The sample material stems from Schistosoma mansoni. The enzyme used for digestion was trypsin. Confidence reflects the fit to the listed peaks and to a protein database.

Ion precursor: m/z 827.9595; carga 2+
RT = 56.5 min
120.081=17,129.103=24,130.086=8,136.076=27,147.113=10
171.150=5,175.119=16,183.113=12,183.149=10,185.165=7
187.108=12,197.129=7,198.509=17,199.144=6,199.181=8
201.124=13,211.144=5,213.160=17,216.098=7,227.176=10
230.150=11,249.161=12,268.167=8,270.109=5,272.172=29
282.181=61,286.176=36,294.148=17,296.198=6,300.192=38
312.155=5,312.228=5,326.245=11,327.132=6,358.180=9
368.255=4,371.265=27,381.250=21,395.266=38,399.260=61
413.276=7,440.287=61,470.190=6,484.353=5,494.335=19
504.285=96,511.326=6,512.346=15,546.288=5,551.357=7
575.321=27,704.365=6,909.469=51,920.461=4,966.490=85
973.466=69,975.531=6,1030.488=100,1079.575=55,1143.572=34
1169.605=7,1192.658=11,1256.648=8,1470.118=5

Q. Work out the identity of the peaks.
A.
y1: 147.113
y2: 294.148
y4: 504.285
y5: 575.321
y6: 704.365
y9: 973.466
y10: 1030.488
y11: 1143.572
y12: 1256.648
b2: 201.124
b3: 300.192
b4: 399.260
b5: 512.346
y1-H2O: 129.103
y1-NH3: 130.086
y2-CH4SO: 230.150
y4-CH4SO: 440.287
y5-CH4SO: 511.326
y9-CH4SO: 909.469
y10-CH4SO: 966.490
y11-CH4SO: 1079.575
y12-CH4SO: 1192.658
b2-H2O: 183.113
b3-H2O: 282.181
b4-H2O: 381.250
b5-H2O: 494.335
a4: 371.265
a5: 484.353
VV-CO internal: 171.150
PI-CO internal: 183.149
VI-CO internal: 185.165
SV internal: 187.108
VV internal: 199.144
IL-CO internal: 199.181
PI internal: 211.144
VI internal: 213.160
IL internal: 227.176
LGP internal: 268.167
PGD internal: 270.109
SVV internal: 286.176
VVI internal: 312.228
VIL internal: 326.245
GPGD internal: 327.132
PIM(ox) internal: 358.180
PGDEA internal: 470.190

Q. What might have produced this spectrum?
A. ISVVILGPGDEAPIM(ox)K 0.99

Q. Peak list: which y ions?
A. y1, y2, y4, y5, y6, y9, y10, y11 and y12.

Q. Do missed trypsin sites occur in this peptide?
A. None present.

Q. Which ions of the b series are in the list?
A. b2, b3, b4 and b5.

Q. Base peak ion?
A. Assignment for m/z 1030.488: y10, i.e. the last 10 residues (GPGDEAPIMK), charge 1+.